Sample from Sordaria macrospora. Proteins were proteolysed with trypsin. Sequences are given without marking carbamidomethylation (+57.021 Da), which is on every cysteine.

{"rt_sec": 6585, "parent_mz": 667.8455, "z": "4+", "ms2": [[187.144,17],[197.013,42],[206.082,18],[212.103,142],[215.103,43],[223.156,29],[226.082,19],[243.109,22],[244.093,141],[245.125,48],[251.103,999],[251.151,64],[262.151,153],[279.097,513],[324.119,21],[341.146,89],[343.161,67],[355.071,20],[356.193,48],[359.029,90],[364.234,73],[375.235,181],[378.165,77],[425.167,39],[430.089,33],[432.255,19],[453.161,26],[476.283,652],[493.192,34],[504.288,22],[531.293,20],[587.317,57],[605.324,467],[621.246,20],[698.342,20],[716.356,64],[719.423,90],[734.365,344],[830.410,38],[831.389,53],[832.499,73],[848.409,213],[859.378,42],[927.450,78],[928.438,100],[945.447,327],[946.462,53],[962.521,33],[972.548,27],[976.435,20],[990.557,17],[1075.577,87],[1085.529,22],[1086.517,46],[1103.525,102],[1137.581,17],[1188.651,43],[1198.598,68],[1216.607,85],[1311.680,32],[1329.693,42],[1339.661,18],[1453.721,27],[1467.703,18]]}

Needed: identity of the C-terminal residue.
R (arginine).

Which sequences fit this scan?
1. DYVDQLNQILHILGTPNEETLSR (99%)

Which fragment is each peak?
262.151 y2; 375.235 y3; 476.283 y4; 605.324 y5; 734.365 y6; 848.409 y7; 945.447 y8; 1103.525 y10; 1216.607 y11; 1329.693 y12; 279.097 b2; 378.165 b3; 493.192 b4; 621.246 b5; 976.435 b8; 1339.661 b11; 245.125 y2-NH3; 587.317 y5-H2O; 716.356 y6-H2O; 830.410 y7-H2O; 831.389 y7-NH3; 927.450 y8-H2O; 928.438 y8-NH3; 1085.529 y10-H2O; 1086.517 y10-NH3; 1198.598 y11-H2O; 1311.680 y12-H2O; 1137.581 y20-NH3++; 251.103 a2; 212.103 int PN; 215.103 int VD; 223.156 int LH-CO; 243.109 int NQ; 244.093 int DQ; 251.151 int LH; 341.146 int PNE; 343.161 int VDQ; 356.193 int QLN; 364.234 int ILH

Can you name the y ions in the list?
y2, y3, y4, y5, y6, y7, y8, y10, y11 and y12.

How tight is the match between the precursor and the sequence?
The mass error is +0.9 ppm, as the calculated m/z is 667.8449.

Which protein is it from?
Mitogen-activated protein kinase (mak1, A0A8S8ZXR9), residues 233 to 255.

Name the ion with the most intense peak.
m/z 251.103 is a2: the first 2 residues (DY), charge 1+, minus CO.